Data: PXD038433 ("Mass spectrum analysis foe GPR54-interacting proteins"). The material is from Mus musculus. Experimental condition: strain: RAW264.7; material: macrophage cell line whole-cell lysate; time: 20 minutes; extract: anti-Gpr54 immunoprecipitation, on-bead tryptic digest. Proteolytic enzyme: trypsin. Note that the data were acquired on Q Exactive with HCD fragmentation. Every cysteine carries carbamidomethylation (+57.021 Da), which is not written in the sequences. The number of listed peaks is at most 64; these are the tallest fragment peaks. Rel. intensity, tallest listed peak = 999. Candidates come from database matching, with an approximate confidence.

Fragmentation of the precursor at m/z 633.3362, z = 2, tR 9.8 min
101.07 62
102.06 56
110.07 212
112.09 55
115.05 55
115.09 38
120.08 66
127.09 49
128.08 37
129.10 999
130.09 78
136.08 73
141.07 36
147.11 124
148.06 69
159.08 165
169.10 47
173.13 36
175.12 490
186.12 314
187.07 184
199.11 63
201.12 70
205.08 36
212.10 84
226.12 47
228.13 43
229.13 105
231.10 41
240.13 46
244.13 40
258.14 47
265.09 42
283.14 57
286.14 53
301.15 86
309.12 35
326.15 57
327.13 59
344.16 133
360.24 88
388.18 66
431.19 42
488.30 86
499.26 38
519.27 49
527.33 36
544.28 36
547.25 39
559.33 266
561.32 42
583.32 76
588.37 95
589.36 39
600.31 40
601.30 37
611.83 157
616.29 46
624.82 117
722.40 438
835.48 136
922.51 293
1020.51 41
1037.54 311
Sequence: [+43.0058]-GKDSLYAQGKR
Confidence in the match: 0.80
Measured neutral mass: 1264.658 Da
Ions assigned: y1 +R (175.12); y3 +GK (360.24); y4 +Q (488.30); y5 +A (559.33); y6 +Y (722.40); y7 +L (835.48); y8 +S (922.51); y9 +D (1037.54); y9 2+ (519.27); y10 2+ +K (583.32); b2 +[+43.0058]-GK (229.13); b3 +D (344.16); b4 +S (431.19); y9-NH3 (1020.51); b2-NH3 (212.10); b3-H2O (326.15); b3-NH3 (327.13); parent-NH3 2+ (624.82); internal SL-CO (173.13); internal GK (186.12); internal SL (201.12); internal KD (244.13); Imm-Q (101.07); Imm-R-NH3 (112.09); Imm-Y (136.08)